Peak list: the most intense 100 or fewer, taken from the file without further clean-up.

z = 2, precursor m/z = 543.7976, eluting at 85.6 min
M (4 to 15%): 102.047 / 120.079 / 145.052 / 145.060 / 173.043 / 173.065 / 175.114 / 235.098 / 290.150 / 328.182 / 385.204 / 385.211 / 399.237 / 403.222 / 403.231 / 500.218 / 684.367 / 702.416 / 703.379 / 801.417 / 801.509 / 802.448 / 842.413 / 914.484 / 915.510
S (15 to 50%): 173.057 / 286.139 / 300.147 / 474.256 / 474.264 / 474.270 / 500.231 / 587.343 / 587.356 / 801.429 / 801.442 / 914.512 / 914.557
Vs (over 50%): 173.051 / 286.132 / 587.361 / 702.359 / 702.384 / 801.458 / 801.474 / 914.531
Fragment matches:
290.15 → y2
403.23 → y3
474.27 → y4
587.36 → y5
702.38 → y6
801.44 → y7
914.53 → y8
173.06 → b1
286.14 → b2
385.21 → b3
500.23 → b4
684.37 → b6
145.06 → a1
Leading candidate: [+43.0058]-EIVDLALDR (very likely)
Mods: carbamylation on the N-terminus | Chemical formula: C46H79N13O17 | Mass error: +8.2 ppm | Matched intensity: 33% | Backbone bonds with an ion: 7 of 8 | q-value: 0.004 | Precursor neutral mass: 1085.581 Da

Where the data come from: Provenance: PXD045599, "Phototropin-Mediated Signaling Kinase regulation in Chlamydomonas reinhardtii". In terms of species, the sample is from Chlamydomonas reinhardtii. The protein sample was treated with trypsin for digestion. Spectra from TripleTOF 5600.